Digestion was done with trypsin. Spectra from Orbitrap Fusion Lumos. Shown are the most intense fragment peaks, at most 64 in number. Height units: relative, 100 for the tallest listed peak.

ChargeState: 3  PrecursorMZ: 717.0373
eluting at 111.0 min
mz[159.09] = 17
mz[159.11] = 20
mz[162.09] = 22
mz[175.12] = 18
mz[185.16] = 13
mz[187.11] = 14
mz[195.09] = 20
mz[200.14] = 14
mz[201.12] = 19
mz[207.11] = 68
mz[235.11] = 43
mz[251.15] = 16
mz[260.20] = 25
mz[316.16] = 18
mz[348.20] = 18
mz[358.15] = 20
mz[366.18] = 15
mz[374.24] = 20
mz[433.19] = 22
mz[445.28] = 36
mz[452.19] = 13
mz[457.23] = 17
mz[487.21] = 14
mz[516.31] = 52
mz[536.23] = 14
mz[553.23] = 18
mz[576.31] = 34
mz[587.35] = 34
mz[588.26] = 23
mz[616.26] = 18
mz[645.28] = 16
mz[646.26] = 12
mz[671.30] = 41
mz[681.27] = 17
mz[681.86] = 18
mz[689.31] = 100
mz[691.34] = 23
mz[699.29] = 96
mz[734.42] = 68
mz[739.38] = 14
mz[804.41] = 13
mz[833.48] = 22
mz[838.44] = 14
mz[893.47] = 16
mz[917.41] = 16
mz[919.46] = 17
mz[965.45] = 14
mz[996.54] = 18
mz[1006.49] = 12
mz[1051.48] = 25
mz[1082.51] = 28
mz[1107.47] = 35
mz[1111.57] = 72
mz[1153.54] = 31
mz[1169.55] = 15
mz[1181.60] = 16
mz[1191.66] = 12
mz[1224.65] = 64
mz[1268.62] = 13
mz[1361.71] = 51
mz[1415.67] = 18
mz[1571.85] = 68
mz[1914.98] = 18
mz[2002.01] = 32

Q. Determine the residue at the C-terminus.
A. Lysine, symbol K.

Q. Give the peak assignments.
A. y2 at 260.20; y3 at 374.24; y4 at 445.28; y5 at 516.31; y6 at 587.35; y7 at 734.42; y8 at 833.48; y9 at 996.54; y10 at 1111.57; y11 at 1224.65; y12 at 1361.71; y14 at 1571.85; y17 at 1914.98; y18 at 2002.01; b2 at 235.11; b10 at 1153.54; b12 at 1415.67; b3-H2O at 316.16; a2 at 207.11; internal SV-CO at 159.11; internal SV at 187.11; internal LH at 251.15; internal PLH at 348.20; internal HLD at 366.18; internal PLHLD at 576.31; internal PLHLDY at 739.38

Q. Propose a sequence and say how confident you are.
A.
- FSVEDPLHLDYVFAAANLK (firm)

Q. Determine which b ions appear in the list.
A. b2, b10 and b12.